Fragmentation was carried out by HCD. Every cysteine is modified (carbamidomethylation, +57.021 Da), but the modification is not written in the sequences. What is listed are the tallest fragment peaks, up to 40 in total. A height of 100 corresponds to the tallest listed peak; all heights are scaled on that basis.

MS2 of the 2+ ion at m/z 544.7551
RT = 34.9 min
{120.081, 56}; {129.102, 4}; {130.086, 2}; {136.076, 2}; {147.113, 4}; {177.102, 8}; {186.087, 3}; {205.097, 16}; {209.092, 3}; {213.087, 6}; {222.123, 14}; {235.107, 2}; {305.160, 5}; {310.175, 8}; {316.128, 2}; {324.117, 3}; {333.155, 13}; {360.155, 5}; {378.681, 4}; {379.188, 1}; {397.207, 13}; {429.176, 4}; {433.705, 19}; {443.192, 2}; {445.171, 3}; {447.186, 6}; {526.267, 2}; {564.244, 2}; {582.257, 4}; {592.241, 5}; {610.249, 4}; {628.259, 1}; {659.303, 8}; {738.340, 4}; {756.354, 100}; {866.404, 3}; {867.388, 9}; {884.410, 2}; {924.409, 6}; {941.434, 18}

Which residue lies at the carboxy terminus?
Lysine, i.e. K.

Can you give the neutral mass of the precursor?
1087.496 Da, which is the difference m/z − 1.00728 multiplied by 2.

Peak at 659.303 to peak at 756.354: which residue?
The gap amounts to 97.051; the matching residue is proline (P) at residue mass 97.053.

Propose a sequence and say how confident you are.
FGQPDFSYK 0.99

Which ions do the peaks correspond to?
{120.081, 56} [immonium F]; {129.102, 4} [y1-H2O]; {130.086, 2} [y1-NH3]; {136.076, 2} [immonium Y]; {147.113, 4} [y1]; {177.102, 8} [a2]; {186.087, 3} [int. GQ]; {205.097, 16} [b2]; {209.092, 3} [none]; {213.087, 6} [int. PD]; {222.123, 14} [none]; {235.107, 2} [int. FS]; {305.160, 5} [a3]; {310.175, 8} [y2]; {316.128, 2} [b3-NH3]; {324.117, 3} [none]; {333.155, 13} [b3]; {360.155, 5} [int. PDF]; {378.681, 4} [y6^2]; {379.188, 1} [none]; {397.207, 13} [y3]; {429.176, 4} [none]; {433.705, 19} [y7-H2O^2]; {443.192, 2} [none]; {445.171, 3} [none]; {447.186, 6} [int. PDFS]; {526.267, 2} [y4-H2O]; {564.244, 2} [none]; {582.257, 4} [none]; {592.241, 5} [none]; {610.249, 4} [int. PDFSY]; {628.259, 1} [none]; {659.303, 8} [y5]; {738.340, 4} [y6-H2O]; {756.354, 100} [y6]; {866.404, 3} [y7-H2O]; {867.388, 9} [y7-NH3]; {884.410, 2} [y7]; {924.409, 6} [y8-NH3]; {941.434, 18} [y8]

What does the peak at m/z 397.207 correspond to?
Assignment for m/z 397.207: y3, i.e. the last 3 residues (SYK), charge 1+.

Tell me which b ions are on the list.
b2 and b3.

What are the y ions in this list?
y1, y2, y3, y5, y6, y7 and y8.

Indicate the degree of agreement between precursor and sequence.
The calculated value is m/z 544.7560, and the resulting error is -1.7 ppm.